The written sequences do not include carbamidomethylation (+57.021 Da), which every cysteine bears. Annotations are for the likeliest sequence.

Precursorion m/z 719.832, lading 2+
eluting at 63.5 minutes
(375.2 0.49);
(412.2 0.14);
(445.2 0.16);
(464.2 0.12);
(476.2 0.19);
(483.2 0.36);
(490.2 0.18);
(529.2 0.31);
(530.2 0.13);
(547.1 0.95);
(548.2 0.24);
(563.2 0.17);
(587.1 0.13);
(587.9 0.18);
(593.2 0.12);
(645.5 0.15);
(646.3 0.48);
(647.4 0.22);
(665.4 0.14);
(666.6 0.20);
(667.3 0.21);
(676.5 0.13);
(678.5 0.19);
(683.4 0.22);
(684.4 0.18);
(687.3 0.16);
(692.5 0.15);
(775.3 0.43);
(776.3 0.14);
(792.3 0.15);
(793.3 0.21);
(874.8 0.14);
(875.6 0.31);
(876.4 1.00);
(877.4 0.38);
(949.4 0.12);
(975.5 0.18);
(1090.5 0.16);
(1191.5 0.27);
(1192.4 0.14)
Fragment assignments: y3 at 412.2; y4 at 483.2; y5 at 646.3; y6 at 775.3; y7 at 876.4; y8 at 975.5; y9 at 1090.5; y10 at 1191.5; y11(2+) at 676.5; b4 at 464.2; b5 at 563.2; b7 at 793.3; y5+i at 647.4; y6+i at 776.3; y7+i at 877.4; y10+i at 1192.4
Proposed peptide: SCTDVTEYAVQR[Label:13C(6)15N(4)], 99%
Modifications: a heavy SILAC label on R12
Formula: C52[13C]6H93N13[15N]4O23S
Bond coverage: 9 of 11
Protein: TRIO and F-actin-binding protein (TRIOBP, Q9H2D6)
Measured neutral mass: 1437.649 Da

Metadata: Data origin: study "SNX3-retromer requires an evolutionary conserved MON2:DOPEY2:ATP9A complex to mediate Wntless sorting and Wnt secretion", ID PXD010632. The material is from Homo sapiens. Experimental condition: strain: RPE-1; material: cell lysate; extract: GFP nanotrap immunoprecipitation; silac channels: GFP (light), GFP-SNX3 (medium), GFP-SNX12 (heavy). Proteins were proteolysed with trypsin. Fragmentation: CID; instrument: LTQ Orbitrap Velos. Fragment m/z values are accurate only to about 0.5.